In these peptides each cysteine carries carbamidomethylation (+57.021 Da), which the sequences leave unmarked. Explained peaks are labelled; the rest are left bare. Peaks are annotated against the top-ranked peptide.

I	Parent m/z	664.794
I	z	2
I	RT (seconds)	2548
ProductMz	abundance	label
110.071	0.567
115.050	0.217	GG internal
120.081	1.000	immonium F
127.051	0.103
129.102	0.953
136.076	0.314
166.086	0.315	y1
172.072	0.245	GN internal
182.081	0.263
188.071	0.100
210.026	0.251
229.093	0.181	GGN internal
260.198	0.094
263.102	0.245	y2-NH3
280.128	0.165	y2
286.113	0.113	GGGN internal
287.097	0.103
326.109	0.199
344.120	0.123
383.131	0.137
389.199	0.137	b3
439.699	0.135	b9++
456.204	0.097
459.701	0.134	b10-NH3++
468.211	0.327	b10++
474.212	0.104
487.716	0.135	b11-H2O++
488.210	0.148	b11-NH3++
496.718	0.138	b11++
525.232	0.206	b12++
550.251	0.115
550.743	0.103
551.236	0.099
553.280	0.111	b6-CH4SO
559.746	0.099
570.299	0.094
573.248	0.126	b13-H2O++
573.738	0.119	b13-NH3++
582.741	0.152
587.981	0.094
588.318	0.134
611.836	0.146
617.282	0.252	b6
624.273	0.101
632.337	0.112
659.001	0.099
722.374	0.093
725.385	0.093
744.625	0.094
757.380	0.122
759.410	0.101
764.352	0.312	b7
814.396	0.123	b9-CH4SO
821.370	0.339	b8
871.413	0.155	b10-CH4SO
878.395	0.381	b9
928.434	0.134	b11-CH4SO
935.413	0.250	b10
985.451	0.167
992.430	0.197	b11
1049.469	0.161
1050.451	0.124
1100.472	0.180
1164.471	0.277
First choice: M[Oxidation]GR[Dimethyl]GGNFGGGGGNF
How sure: 0.85
Other contenders: -
Mods: oxidation on M1 and dimethylation on R3; Monoisotopic mass: 1327.5728 Da; Explained intensity: 51%; Bond coverage: 9 of 13; Protein match: Heterogeneous nuclear ribonucleoprotein A3 (HNRNPA3, P51991); Residues: 224-237; Observed mass: 1327.573 Da

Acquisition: Sampled organism(s): Homo sapiens. Sarkosyl-insoluble filaments were extracted from cortex of individuals with FTLD-TDP Type C and analysed by chymotryptic peptide mass spectrometry. The aim was to identify the proteins that make up the filaments, including ANXA11 together with TDP-43. Runs are STAGE-tip peptide fractions from two individuals. Recorded for this sample: material: prefrontal cortex, sarkosyl-insoluble filament extract; clinical group: FTLD-TDP type C; extract: sarkosyl-insoluble, chymotrypsin digest; fraction: 4. Digestion of the proteins employed chymotrypsin. Fragmentation: HCD; instrument: Q Exactive Plus.